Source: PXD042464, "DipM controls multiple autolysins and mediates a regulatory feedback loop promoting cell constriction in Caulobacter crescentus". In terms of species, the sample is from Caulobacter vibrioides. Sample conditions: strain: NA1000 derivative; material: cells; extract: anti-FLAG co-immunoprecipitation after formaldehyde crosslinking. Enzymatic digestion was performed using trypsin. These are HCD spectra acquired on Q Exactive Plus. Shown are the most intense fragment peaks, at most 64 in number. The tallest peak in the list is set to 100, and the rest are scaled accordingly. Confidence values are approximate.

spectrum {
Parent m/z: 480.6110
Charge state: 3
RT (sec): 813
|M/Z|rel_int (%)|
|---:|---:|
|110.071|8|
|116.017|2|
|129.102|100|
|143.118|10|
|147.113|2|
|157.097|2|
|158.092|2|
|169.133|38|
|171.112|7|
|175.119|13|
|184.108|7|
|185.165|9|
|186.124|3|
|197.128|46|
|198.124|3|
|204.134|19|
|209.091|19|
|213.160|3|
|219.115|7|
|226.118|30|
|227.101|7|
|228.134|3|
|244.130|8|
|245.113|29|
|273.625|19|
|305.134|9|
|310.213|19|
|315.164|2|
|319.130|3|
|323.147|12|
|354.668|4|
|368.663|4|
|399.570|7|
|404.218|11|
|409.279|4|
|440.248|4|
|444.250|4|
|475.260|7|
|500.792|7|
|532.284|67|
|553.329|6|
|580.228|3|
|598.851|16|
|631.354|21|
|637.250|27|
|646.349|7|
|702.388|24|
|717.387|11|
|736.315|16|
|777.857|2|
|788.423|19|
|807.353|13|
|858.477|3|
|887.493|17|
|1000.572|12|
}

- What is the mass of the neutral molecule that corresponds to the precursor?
  Multiplying (m/z − 1.00728) by 3 gives a neutral mass of 1438.811 Da.

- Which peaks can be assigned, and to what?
  y1+ +K: 147.11
y2+ +G: 204.13
y4+ +AE: 404.22
y6+ +NK: 646.35
y7+ +A: 717.39
y8+ +A: 788.42
y9+ +V: 887.49
y9++: 444.25
y10+ +I: 1000.57
y10++: 500.79
y12++ +PV: 598.85
y12+++: 399.57
b2+ +DK: 244.13
b4+ +PV: 440.25
b5+ +I: 553.33
y1-H2O+: 129.10
y2-H2O+: 186.12
y3-H2O+: 315.16
b2-H2O+: 226.12
b2-NH3+: 227.10
internal PVI: 310.21
internal PVIV: 409.28

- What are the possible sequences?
  DKPVIVAANKAEGK
Probability correct: 0.99
Probably co-isolated: HANPC(+57.02)GVAVGATQR/3 at m/z 479.90, with y1+ 175.12, b3+ 323.15, y4+ 475.26, y5+ 532.28, b5+ 580.23, y6+ 631.35, b6+ 637.25, y7+ 702.39, b7+ 736.32, b8+ 807.35, y9+ 858.48